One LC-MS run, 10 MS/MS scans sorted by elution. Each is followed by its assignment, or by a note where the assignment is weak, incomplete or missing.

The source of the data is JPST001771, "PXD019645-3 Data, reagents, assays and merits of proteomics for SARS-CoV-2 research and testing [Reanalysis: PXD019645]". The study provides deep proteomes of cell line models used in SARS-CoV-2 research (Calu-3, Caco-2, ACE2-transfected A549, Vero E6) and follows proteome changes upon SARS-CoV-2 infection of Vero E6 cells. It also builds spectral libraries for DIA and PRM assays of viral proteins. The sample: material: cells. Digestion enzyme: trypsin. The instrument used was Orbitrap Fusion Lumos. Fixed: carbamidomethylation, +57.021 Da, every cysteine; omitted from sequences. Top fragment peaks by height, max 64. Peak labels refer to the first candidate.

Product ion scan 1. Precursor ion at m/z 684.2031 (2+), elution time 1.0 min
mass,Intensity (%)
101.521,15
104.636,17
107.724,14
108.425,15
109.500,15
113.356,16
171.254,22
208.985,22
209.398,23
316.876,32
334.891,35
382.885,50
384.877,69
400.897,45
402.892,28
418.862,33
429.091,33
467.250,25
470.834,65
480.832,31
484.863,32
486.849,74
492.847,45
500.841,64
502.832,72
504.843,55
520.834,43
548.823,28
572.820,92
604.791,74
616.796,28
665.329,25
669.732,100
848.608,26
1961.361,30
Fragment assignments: none made
Leading candidate: not identified

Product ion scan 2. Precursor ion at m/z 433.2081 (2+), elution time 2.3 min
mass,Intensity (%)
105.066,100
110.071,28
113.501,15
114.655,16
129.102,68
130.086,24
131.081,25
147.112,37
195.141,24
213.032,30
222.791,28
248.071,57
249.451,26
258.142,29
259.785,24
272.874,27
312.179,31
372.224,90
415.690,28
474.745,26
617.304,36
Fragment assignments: none made
Leading candidate: no reliable match

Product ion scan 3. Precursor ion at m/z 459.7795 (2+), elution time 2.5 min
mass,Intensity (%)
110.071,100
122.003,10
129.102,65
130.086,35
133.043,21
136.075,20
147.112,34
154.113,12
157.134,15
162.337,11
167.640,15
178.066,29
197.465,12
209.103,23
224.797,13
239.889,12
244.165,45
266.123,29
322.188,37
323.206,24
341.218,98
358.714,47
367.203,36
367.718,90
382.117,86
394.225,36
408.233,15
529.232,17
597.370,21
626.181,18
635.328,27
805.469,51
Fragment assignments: none made
Leading candidate: unidentified

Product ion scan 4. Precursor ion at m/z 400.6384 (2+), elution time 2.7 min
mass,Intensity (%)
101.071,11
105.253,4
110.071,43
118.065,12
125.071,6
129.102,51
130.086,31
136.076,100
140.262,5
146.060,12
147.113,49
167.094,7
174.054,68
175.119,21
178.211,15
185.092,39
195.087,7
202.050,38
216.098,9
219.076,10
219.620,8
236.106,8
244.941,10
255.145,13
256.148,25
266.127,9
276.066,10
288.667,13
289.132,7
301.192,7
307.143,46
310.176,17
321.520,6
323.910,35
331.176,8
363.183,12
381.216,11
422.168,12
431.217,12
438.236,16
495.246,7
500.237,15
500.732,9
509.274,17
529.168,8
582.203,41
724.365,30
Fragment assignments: none made
Leading candidate: unidentified

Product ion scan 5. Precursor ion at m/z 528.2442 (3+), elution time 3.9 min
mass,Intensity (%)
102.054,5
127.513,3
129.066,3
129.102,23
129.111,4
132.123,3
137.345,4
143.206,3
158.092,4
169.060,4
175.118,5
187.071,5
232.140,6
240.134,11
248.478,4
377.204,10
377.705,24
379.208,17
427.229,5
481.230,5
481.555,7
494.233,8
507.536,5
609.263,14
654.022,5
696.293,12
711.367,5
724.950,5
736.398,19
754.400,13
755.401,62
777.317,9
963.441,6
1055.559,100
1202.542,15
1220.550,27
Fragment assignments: none made
Leading candidate: unknown

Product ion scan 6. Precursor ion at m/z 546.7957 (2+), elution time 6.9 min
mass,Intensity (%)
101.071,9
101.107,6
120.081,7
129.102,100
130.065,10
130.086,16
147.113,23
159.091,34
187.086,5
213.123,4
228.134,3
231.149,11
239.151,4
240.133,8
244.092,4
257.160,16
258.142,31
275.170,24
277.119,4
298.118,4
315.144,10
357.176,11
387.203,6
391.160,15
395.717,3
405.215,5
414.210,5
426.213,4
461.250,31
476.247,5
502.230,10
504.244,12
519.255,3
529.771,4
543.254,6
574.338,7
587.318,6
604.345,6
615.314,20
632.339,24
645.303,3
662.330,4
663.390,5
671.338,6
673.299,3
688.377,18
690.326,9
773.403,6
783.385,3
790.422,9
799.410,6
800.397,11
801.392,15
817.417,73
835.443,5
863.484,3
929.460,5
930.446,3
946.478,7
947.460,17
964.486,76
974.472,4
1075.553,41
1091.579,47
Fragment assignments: 129.10 y1-H2O, 964.49 y8, 817.42 y7, 159.09 immonium W, 461.25 y4, 258.14 y3-NH3, 632.34 b5, 275.17 y3, 147.11 y1, 615.31 b5-NH3, 688.38 y6, 947.46 y8-NH3, 130.09 y1-NH3, 257.16 y3-H2O, 801.39 b6-NH3, 504.24 FEIN internal, 357.18 EIN internal, 315.14 WAG internal, 946.48 b8, 120.08 immonium F, 387.20 b3-H2O, 604.35 a5, 799.41 y7-H2O, 543.25 EINW internal, 101.11 a1, 405.22 b3, 414.21 INW internal, 277.12 FE internal, 228.13 IN internal
Leading candidate: KFEINWAGK (0.45) or KFEIWNAGK (0.25)

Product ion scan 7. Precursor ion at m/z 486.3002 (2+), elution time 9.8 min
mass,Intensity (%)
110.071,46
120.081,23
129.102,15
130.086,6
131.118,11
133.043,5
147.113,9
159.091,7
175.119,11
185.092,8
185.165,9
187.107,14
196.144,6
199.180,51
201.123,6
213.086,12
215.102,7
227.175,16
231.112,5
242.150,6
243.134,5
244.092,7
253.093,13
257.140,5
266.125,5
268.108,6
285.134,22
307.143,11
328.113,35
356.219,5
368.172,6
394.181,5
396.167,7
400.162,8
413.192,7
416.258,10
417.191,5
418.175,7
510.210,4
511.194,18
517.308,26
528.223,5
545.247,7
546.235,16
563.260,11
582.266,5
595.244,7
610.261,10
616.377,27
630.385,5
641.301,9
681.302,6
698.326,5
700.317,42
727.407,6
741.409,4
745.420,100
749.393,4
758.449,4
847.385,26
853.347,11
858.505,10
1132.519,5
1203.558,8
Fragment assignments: 745.42 y7, 199.18 a2, 616.38 y6, 517.31 y5, 227.18 b2, 175.12 y1, 416.26 y4, 858.51 y8, 727.41 y7-H2O, 242.15 GLA internal, 356.22 b3
Leading candidate: LIEVTGLAR (0.80) or LLEEALRK (0.05)

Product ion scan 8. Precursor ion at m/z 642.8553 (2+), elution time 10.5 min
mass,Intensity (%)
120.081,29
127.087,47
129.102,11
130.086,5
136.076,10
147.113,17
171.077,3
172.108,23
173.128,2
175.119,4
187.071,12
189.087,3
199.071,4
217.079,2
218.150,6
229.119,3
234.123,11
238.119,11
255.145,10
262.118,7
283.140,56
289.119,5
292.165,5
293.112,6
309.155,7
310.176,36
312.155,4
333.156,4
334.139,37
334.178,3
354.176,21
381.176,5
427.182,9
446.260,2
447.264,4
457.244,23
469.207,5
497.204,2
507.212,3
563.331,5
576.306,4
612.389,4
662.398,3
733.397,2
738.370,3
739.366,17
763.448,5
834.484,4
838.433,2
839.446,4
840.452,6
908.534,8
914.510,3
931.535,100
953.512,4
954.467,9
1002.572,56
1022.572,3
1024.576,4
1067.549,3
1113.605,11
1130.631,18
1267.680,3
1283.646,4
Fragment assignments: none made
Leading candidate: unassigned

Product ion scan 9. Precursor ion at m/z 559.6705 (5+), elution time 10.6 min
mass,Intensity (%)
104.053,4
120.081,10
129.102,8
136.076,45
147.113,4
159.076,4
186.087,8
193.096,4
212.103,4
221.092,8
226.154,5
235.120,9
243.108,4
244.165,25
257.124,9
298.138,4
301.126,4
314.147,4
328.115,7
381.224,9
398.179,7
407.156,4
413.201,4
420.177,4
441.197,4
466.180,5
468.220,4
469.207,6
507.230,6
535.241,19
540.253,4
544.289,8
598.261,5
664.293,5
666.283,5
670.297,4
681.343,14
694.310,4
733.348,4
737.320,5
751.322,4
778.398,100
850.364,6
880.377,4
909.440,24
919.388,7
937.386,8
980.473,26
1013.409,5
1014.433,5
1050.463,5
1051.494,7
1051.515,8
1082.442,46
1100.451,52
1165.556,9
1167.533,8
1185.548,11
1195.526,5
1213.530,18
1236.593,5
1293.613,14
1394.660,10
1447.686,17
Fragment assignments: none made
Leading candidate: no reliable match

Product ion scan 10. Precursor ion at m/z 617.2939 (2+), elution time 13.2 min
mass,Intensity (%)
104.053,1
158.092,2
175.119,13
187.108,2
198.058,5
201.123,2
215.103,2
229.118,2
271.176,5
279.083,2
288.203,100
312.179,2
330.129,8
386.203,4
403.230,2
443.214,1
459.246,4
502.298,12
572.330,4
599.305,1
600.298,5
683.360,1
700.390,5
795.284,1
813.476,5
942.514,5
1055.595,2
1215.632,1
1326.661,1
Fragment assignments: none made
Leading candidate: none found
A peptide near this m/z would explain some peaks: MM[+15.9949]LDQCLELQLFHR [z=3] - 175.12 y1, 279.08 b2, 312.18 y2, 459.25 y3, 572.33 y4, 700.39 y5, 795.28 b6, 813.48 y6, 942.51 y7, 1055.60 y8, 1215.63 y9